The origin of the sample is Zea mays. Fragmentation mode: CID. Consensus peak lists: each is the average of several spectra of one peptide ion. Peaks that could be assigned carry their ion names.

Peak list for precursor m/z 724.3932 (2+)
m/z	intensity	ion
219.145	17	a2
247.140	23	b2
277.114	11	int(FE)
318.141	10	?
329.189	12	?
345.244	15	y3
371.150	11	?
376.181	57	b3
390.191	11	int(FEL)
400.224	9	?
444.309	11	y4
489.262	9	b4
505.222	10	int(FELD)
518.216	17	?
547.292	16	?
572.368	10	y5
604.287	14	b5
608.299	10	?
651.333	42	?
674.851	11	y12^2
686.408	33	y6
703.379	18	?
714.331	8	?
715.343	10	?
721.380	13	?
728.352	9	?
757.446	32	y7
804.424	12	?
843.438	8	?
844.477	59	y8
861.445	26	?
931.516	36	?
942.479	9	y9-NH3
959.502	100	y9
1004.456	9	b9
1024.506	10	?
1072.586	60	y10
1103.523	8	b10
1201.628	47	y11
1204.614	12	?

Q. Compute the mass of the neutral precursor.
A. 1446.772 Da, the result of (m/z minus 1.00728) times 2.

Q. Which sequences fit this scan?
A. VFELDSANQVVVK (99%)

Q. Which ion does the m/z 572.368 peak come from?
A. Assignment for m/z 572.368: y5, i.e. the last 5 residues (QVVVK), charge 1+.

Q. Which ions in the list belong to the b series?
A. b2, b3, b4, b5, b9 and b10.

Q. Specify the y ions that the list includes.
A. y3, y4, y5, y6, y7, y8, y9, y10, y11 and y12.

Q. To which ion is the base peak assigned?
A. Ion: y9. m/z: 959.502. Corresponds to the last 9 residues (DSANQVVVK), charge 1+.